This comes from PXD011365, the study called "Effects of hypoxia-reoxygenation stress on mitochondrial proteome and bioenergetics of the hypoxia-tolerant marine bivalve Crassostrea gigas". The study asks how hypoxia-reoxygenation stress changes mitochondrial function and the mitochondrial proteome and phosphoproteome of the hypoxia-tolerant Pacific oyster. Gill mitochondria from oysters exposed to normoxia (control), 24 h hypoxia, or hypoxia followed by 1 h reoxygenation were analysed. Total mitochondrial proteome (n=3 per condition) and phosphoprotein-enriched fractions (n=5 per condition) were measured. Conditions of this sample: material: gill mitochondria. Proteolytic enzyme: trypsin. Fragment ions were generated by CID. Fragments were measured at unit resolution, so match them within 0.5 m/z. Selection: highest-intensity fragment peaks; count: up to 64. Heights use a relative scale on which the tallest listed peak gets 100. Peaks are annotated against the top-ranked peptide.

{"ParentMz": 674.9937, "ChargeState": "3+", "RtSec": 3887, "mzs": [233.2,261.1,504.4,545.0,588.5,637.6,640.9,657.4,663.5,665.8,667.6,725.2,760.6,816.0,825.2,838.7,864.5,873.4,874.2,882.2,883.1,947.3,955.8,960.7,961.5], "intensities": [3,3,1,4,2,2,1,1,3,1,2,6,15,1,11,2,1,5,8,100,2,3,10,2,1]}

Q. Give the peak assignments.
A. a2+ 233.2 | b2+ 261.1 | y12++ 725.2 | y13++ 760.6 | y14++ 825.2 | b15++ 874.2 | y15++ 882.2 | y16++ 955.8

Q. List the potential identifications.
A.
1) LFNEADGVETWIDEKEK	99%

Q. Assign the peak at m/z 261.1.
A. For m/z 261.1, the assignment is b2+: the first 2 residues (LF), charge 1+.

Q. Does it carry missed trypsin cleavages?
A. 1 altogether: after K15.